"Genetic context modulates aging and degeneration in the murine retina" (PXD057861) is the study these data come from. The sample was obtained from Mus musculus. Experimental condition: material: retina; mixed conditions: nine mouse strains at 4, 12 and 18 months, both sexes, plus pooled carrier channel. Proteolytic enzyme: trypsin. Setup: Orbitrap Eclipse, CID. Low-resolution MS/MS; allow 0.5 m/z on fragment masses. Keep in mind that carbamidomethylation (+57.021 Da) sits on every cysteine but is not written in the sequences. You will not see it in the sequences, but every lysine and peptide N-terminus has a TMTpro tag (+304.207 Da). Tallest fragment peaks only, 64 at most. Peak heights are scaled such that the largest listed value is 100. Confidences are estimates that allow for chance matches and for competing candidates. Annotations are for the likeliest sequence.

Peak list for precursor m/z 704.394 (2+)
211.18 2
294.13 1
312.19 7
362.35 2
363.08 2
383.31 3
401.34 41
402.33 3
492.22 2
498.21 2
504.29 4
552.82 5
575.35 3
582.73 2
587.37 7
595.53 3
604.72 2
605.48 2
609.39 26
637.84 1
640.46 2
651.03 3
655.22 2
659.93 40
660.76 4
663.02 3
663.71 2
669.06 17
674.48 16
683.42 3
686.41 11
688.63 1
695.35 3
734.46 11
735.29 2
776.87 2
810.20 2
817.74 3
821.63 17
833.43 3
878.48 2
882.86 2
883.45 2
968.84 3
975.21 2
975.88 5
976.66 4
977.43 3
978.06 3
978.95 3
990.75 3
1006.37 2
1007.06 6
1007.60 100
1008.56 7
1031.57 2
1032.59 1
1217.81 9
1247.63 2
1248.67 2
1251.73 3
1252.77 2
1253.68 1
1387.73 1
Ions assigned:
401.34  y_4
587.37  y_6 +GE
734.46  y_7 +F
833.43  y_8 +V
362.35  b_1 +G
575.35  b_3 +NV
674.48  b_4 +V
821.63  b_5 +F
1007.60  b_7 +GE
1217.81  b_9 +PI
383.31  y_4-H2O
695.35  prec-H2O^2+
402.33  y_4 isotope
735.29  y_7 isotope
1008.56  b_7 isotope
Likeliest peptide: GNVVFGEPITA (0.99)
Modifications: only the fixed ones
Formula: C58[13C]7H103N13[15N]2O19
Bonds covered: 6 of 10
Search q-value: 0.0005
Protein: Dihydropyrimidinase-related protein 3 (Dpysl3, Q62188)
Organism: Mus musculus
Termini: one end was not made by the enzyme